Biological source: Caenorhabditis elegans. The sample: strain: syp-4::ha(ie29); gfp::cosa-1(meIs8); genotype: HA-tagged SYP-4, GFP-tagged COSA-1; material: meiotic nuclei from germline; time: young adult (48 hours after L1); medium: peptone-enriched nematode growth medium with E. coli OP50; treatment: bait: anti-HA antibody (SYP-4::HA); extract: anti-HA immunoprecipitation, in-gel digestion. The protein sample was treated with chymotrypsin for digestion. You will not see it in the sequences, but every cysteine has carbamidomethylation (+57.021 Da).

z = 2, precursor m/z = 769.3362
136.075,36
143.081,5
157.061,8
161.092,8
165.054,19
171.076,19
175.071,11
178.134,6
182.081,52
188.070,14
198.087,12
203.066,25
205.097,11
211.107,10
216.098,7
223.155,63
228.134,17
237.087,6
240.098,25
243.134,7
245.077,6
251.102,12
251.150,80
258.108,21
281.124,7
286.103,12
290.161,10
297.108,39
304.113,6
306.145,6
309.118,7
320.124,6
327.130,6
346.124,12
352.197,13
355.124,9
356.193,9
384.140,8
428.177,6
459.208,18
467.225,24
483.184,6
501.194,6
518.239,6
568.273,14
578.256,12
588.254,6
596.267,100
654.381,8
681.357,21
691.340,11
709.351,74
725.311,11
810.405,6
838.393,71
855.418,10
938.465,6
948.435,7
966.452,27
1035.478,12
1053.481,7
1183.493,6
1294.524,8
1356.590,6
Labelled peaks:
imm Y 136.075
internal-SD-CO 175.071
y1 182.081
internal-QS-H2O 198.087
internal-SD 203.066
internal-QS 216.098
a2 223.155
internal-EQ-H2O 240.098
internal-EI 243.134
internal-DE 245.077
b2 251.150
internal-EQ 258.108
internal-TSD-H2O 286.103
y2 297.108
internal-TSD 304.113
internal-TDE 346.124
b3 352.197
y3 384.140
internal-ITDE 459.208
b4 467.225
b9-H2O²⁺ 518.239
a5 568.273
b5-H2O 578.256
b5 596.267
a6 681.357
b6-H2O 691.340
b6 709.351
b7 838.393
b8-H2O 948.435
b8 966.452
b9-H2O 1035.478
b9 1053.481
b12 1356.590
Rank 1: HITDEIEQSTSDY (prob. 99%)
Modifications: none; Formula: C64H96N16O28; Monoisotopic mass: 1536.6580 Da; Bond coverage: 11 of 12; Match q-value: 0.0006; Order not fixed by the main ion series: H1-I2